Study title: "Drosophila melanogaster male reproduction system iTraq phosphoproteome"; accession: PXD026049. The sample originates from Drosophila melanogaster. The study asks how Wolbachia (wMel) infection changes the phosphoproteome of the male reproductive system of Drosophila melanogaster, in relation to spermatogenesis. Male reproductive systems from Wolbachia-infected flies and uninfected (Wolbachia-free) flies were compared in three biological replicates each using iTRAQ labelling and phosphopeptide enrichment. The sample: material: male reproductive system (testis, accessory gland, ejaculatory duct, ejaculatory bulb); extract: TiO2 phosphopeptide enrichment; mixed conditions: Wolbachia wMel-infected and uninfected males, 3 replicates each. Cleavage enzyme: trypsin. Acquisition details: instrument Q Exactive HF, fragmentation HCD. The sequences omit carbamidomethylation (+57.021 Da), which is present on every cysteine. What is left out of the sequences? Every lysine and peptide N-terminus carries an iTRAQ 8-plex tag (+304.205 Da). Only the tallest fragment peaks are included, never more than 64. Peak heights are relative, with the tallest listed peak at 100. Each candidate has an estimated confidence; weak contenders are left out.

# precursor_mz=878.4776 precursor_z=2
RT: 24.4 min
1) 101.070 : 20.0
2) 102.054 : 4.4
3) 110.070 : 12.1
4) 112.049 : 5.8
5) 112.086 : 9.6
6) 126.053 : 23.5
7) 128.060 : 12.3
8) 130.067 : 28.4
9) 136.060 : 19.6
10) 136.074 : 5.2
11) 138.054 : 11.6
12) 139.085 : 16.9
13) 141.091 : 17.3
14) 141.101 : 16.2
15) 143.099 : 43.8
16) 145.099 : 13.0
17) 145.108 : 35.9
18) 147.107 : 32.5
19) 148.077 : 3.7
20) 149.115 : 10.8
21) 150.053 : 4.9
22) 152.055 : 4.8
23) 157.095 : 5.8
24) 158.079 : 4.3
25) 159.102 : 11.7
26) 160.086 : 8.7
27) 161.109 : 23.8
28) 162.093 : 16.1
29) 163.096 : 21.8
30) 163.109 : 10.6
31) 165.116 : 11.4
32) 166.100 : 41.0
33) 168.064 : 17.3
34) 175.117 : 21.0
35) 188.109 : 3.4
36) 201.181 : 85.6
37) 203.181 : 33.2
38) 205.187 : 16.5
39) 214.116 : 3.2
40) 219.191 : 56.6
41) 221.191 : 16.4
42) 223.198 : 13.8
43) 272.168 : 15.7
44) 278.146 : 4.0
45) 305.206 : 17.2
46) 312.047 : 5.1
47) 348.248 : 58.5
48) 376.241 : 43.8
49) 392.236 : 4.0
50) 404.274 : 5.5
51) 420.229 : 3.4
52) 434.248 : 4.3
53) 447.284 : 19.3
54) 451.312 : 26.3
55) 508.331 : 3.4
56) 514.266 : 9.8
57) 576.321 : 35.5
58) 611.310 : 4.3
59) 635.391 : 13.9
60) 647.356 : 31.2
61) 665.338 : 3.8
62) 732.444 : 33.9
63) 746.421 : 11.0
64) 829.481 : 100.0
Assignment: AAEAVT(+79.97)PPPSK - very high
Formula: C61[13C]14H127N18[15N]2O25P
Calculated monoisotopic mass: 1754.9429 Da
Precursor error: -1.3 ppm
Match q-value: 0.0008
Residues the ladder does not order: T6-P7, P9-S10
Ion assignments:
- imm E, 102.054
- whole tag, 305.206
- a1, 348.248
- b1, 376.241
- b2, 447.284
- y1, 451.312
- b3, 576.321
- y3, 635.391
- b4, 647.356
- y4, 732.444
- b5, 746.421
- parent-H3PO4(2+), 829.481